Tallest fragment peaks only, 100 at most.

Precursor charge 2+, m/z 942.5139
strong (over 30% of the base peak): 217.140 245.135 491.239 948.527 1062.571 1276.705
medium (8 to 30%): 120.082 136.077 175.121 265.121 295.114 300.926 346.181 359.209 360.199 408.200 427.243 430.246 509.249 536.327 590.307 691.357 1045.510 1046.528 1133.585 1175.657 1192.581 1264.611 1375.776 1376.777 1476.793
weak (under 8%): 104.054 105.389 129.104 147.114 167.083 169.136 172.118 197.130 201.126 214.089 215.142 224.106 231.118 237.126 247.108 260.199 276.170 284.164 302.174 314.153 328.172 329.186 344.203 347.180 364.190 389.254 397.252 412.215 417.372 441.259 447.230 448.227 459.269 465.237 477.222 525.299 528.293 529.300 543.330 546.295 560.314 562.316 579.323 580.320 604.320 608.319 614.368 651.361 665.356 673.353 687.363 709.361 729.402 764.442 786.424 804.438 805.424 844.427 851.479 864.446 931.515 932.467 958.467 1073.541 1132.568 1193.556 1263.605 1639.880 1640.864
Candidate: MIYTVTLNPSLDFITR
Posterior probability: 0.99
Not ruled out: none in contention
Error: +14.3 ppm; Matched intensity: 64%; Bond coverage: 13 of 15; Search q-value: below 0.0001
Fragment annotation:
175.121 y1
276.170 y2
389.254 y3
536.327 y4
764.442 y6
851.479 y7
948.527 y8
1062.571 y9
1175.657 y10
1276.705 y11
1375.776 y12
1639.880 y14
245.135 b2
408.200 b3
509.249 b4
608.319 b5
709.361 b6
579.323 y10-H2O++
491.239 b4-H2O
590.307 b5-H2O
691.357 b6-H2O
804.438 b7-H2O
217.140 a2
580.320 a5
197.130 int TL-H2O
201.126 int TV
215.142 int TL
237.126 int YT-CO
265.121 int YT
284.164 int TVT-H2O
302.174 int TVT
329.186 int TLN
346.181 int YTV-H2O
364.190 int YTV
465.237 int YTVT
104.054 immonium M
120.082 immonium F
136.077 immonium Y
1376.777 y12 M+1

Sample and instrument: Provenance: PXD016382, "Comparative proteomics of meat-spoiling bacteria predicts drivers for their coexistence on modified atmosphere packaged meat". Sample details: material: bacterial cells; medium: meat simulation medium; time: exponential growth phase. Peptides were produced with trypsin as the protease. Instrument = Q Exactive HF-X; fragmentation = HCD.